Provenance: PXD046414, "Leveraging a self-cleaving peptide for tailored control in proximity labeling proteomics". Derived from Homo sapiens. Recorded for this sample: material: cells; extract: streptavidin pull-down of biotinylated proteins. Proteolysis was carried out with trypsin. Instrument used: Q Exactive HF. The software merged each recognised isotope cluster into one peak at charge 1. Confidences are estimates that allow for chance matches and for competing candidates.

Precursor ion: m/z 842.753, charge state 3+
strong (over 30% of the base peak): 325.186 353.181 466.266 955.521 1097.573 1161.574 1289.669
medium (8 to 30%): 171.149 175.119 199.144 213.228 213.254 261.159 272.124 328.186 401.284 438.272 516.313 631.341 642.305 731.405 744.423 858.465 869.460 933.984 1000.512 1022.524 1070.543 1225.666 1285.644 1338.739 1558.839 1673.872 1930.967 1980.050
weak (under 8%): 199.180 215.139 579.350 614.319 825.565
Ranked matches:
#1 VVELDTLDNLETNDPNLDDLLR	very strong
Modifications: none; Elemental formula: C107H176N28O42; Monoisotopic mass: 2525.2497 Da; Explained intensity: 34%; Backbone bonds with an ion: 11 of 21; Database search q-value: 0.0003; Protein: Histone-lysine N-methyltransferase 2C (KMT2C, Q8NEZ4); Position in protein: 2729-2750; Taxon: Homo sapiens; Neutral mass: 2525.237 Da
Labelled peaks:
a2 171.15
y1 175.12
b2 199.14
internal PNL 325.19
b3 328.19
y3 401.28
y4 516.31
y5-NH3 614.32
y5 631.34
y6 744.42
y7 858.47
y8 955.52
y9 1070.54
y11 1285.64